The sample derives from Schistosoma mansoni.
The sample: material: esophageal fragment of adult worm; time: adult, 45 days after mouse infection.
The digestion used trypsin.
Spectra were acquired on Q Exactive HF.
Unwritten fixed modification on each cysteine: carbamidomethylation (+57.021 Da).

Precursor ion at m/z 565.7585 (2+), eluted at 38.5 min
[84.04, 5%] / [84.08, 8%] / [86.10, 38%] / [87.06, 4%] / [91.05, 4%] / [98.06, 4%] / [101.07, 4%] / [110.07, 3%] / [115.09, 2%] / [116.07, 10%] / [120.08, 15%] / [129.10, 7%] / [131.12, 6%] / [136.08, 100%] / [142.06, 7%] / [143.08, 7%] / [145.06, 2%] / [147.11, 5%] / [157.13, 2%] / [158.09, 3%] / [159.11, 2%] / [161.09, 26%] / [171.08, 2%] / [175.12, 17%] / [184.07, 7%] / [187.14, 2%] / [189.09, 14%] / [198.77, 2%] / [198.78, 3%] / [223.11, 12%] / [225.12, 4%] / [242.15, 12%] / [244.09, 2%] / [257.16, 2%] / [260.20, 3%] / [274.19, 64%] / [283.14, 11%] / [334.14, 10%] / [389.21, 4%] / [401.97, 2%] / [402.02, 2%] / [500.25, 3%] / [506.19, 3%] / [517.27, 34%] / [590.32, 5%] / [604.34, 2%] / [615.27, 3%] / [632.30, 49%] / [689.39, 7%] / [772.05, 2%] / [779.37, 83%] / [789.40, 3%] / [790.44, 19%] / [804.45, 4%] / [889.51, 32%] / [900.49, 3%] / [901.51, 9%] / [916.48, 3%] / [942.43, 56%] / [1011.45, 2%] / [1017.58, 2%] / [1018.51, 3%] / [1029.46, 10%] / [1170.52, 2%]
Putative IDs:
1) TSYFDQDVR [99%]
Chemical formula: C49H71N13O18
Precursor error: -1.4 ppm
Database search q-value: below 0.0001
From protein: SBF2 domain-containing protein (A0A3Q0KMZ7)
Precursor neutral mass: 1129.502 Da
Order not shown by the fragments: none
Fragment matches:
  136.08 Y immonium
  779.37 y_6
  274.19 y_2
  942.43 y_7
  632.30 y_5
  517.27 y_4
  161.09 a_2
  175.12 y_1
  120.08 F immonium
  189.09 b_2
  1029.46 y_8
  334.14 b_3-H2O
  84.04 Q-NH3 immonium
  101.07 Q immonium
  389.21 y_3
  158.09 y_1-NH3
  615.27 y_5-NH3
  500.25 y_4-NH3
  506.19 internal FDQD
  244.09 internal DQ
  1011.45 y_8-H2O
  257.16 y_2-NH3
  171.08 b_2-H2O